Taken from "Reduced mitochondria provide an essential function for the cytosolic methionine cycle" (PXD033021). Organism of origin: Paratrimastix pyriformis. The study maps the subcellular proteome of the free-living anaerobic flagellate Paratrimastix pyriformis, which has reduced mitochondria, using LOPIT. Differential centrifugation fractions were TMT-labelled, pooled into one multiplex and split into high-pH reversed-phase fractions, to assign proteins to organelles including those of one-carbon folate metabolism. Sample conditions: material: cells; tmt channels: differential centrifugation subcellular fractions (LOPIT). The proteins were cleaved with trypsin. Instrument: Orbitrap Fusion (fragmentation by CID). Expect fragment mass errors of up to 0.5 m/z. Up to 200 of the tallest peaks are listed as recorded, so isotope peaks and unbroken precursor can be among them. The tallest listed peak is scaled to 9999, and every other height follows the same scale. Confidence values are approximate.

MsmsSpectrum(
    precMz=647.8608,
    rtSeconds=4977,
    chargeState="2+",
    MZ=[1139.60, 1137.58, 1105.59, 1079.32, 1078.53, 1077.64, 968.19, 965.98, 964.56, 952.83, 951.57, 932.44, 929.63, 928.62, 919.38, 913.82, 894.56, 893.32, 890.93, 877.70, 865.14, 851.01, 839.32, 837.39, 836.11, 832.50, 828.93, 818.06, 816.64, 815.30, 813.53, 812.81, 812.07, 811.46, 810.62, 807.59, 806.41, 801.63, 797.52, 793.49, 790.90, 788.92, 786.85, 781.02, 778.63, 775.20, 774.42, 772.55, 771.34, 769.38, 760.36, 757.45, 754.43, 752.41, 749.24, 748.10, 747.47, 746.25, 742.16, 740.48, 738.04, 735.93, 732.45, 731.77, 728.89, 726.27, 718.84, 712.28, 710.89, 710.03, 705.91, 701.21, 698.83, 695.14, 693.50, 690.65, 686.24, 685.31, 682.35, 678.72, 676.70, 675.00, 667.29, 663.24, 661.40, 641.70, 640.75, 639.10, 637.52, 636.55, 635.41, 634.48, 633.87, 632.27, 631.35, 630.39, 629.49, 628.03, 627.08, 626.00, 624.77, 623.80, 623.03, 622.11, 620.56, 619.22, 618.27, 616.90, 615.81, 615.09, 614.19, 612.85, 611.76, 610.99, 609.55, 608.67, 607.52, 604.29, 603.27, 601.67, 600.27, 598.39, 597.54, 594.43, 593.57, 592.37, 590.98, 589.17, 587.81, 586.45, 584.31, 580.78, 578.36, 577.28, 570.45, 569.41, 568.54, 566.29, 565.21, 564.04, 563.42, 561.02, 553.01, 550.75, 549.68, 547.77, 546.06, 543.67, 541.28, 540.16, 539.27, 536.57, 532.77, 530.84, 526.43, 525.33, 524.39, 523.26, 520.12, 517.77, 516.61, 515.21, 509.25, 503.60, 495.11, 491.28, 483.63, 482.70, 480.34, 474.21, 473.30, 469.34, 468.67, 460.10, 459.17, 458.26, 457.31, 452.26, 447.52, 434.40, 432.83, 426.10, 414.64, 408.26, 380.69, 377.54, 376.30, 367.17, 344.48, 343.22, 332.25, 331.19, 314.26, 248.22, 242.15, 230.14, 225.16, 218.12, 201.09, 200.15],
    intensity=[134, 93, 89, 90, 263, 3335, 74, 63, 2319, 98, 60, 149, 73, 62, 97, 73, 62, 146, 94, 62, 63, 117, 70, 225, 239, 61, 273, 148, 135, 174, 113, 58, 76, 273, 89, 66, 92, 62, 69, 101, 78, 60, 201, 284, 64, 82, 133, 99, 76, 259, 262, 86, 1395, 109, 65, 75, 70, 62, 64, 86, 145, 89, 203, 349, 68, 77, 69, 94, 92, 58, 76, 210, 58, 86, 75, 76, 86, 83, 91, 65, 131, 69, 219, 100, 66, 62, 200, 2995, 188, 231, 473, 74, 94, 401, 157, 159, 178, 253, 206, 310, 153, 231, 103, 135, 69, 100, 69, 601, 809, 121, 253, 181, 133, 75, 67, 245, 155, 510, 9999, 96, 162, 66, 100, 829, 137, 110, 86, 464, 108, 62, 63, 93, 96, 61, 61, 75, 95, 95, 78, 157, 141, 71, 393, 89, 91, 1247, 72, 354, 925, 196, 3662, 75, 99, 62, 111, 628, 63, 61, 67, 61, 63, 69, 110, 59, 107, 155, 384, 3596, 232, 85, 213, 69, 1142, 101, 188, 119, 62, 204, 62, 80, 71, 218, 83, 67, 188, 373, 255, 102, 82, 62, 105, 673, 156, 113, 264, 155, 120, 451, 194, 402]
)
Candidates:
1. [+229.1629]-HLNC[+57.0215]PILQA 0.99
Precursor error: +0.3 ppm
Intensity explained: 53%
Cleavages seen: 6 of 8
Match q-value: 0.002
From protein: UDP-glucuronic acid decarboxylase 1 (PAPYR_10609, A0ABQ8U5L2)
Protein's organism: Paratrimastix pyriformis
Cleavage: one end was not made by the enzyme
Stretches of unproven order: H1-L2, P5-I6
Peak assignments:
218.12	y2
331.19	y3
541.28	y5
480.34	b2
594.43	b3
754.43	b4
964.56	b6
482.70	b6^2
1077.64	b7
539.27	b7^2
603.27	b8^2
200.15	y2-18
452.26	a2
639.10	precursor-18^2
1078.53	b7 isotope